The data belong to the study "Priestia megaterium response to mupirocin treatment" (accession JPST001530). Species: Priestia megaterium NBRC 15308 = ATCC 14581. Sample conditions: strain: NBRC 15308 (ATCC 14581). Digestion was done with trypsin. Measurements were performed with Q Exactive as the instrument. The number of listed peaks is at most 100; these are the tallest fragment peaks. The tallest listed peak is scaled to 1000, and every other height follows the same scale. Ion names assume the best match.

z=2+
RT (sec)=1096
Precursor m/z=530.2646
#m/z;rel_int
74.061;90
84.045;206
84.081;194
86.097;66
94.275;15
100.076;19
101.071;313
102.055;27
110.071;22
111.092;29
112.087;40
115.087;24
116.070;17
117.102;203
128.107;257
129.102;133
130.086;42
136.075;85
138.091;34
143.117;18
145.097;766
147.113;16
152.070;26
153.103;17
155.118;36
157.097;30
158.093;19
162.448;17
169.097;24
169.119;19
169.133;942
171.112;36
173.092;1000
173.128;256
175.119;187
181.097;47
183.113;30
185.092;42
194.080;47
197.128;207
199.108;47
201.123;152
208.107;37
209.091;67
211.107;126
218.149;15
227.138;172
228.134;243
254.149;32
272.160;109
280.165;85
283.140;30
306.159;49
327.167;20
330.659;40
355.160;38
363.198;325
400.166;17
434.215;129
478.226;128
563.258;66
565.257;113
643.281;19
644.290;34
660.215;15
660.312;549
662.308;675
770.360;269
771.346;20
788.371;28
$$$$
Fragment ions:
| m/z | ion |
|---|---|
| 175.119 | y1 |
| 306.159 | y2 |
| 434.215 | y3 |
| 563.258 | y4 |
| 660.312 | y5 |
| 330.659 | y5(2+) |
| 788.371 | y6 |
| 173.092 | b2 |
| 272.160 | b3 |
| 158.093 | y1-17 |
| 643.281 | y5-17 |
| 770.360 | y6-18 |
| 771.346 | y6-17 |
| 254.149 | b3-18 |
| 74.061 | a1 |
| 145.097 | a2 |
| 355.160 | internal QPE |
| 84.045 | immonium E-18 |
| 101.071 | immonium Q |
| 102.055 | immonium E |
| 112.087 | immonium R-17 |
Top hit: TAVQPEQMR
Posterior probability: 99%
Next best: none
PTMs: none
Chemical formula: C43H74N14O15S
Calculated mass: 1058.5179 Da
Mass error: -3.0 ppm
Intensity explained: 43%
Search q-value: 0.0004
Measured neutral mass: 1058.515 Da
Order not fixed by the main ion series: T1-A2